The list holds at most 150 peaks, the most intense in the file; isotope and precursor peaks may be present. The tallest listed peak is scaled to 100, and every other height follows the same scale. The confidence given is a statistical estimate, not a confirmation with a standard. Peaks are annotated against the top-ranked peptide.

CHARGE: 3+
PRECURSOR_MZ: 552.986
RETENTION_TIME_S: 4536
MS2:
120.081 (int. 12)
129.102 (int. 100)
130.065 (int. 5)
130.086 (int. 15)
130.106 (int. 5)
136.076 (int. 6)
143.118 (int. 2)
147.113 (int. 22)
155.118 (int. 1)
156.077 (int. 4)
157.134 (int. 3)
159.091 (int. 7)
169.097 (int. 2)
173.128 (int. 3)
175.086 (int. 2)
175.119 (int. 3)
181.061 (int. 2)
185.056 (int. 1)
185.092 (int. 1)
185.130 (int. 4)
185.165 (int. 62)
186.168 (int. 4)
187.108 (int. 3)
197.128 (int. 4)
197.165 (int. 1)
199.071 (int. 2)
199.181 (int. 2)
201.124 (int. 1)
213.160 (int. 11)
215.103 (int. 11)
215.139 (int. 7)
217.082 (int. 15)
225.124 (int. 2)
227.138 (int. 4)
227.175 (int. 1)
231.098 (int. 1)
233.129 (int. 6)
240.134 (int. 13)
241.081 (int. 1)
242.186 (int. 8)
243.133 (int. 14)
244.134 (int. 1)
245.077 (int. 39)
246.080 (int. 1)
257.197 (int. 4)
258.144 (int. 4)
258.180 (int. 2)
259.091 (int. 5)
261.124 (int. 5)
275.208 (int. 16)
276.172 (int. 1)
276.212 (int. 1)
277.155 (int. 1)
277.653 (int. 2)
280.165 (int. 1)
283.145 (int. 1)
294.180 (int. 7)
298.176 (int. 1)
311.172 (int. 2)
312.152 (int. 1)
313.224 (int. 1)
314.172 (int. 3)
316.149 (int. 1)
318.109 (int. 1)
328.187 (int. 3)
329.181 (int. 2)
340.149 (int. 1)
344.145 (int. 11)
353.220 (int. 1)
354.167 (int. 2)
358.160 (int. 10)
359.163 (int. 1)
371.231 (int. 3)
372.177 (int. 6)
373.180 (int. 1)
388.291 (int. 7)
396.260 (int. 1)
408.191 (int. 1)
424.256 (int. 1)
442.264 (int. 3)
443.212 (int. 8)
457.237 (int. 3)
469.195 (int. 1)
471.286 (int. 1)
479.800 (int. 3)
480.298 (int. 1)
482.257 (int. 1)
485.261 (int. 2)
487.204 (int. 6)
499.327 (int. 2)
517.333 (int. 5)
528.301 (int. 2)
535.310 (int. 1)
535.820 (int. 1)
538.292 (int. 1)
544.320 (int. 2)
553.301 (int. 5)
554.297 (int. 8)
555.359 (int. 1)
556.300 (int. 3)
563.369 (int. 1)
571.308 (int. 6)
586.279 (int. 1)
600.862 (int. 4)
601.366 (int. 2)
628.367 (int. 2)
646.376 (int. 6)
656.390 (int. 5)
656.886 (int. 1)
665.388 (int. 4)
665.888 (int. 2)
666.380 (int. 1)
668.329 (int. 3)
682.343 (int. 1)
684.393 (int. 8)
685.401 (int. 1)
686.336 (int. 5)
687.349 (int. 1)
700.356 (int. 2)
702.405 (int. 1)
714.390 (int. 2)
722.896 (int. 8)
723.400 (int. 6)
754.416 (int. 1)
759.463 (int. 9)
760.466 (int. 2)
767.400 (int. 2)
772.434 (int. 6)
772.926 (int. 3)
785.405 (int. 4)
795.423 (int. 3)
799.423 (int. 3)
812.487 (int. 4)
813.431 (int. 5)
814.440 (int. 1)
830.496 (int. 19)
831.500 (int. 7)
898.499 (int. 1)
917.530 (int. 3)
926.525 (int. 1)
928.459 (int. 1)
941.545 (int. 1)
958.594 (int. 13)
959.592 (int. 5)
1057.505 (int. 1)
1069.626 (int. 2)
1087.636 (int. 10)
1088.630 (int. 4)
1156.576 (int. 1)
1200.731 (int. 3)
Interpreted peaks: y1-H2O+ 129.102, y1-NH3+ 130.086, y1-H2O+ isotope 130.106, y1+ 147.113, a2+ 185.165, a2+ isotope 186.168, b2+ 213.160, y2-H2O+ 257.197, y2-NH3+ 258.180, y2+ 275.208, y2+ isotope 276.212, int EKA-H2O 311.172, int KAL 313.224, int ALE 314.172, b3+ 328.187, int EKA 329.181, int DEL-H2O 340.149, int VDE 344.145, int ELE-H2O 354.167, int DEL 358.160, int DEL isotope 359.163, y6-H2O++ 371.231, int ELE 372.177, int ELE isotope 373.180, y3+ 388.291, int LEKA 442.264, int ALEE 443.212, y8-NH3++ 471.286, y8++ 479.800, y8++ isotope 480.298, int LEEL 485.261, int DELE 487.204, y4-H2O+ 499.327, y4+ 517.333, y9-H2O++ 535.310, y9++ 544.320, y10++ 600.862, y10++ isotope 601.366, y5-H2O+ 628.367, y5+ 646.376, y11++ 665.388, y11++ isotope 665.888, y12-NH3++ 714.390, y12++ 722.896, y12++ isotope 723.400, y6+ 759.463, y6+ isotope 760.466, y13++ 772.434, y7-H2O+ 812.487, y7+ 830.496, y7+ isotope 831.500, b8+ 898.499, y8+ 958.594, y8+ isotope 959.592, y9-H2O+ 1069.626, y9+ 1087.636, y10+ 1200.731
Best candidate: IVDELEKALEELKK (prob. 0.99)
Modified residues: none
Calculated monoisotopic mass: 1655.9346 Da
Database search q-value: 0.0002
Protein match: Oligopeptidase F (pepF, Q73JD6)
Order not shown by the fragments: none

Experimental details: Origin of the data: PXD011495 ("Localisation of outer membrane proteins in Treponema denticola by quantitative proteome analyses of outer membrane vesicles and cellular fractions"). The sample under study is from Treponema denticola ATCC 35405. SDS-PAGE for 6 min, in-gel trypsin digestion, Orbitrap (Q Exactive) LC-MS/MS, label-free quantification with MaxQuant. Sample details: strain: ATCC 35405. The enzyme used for digestion was trypsin. Run on Q Exactive.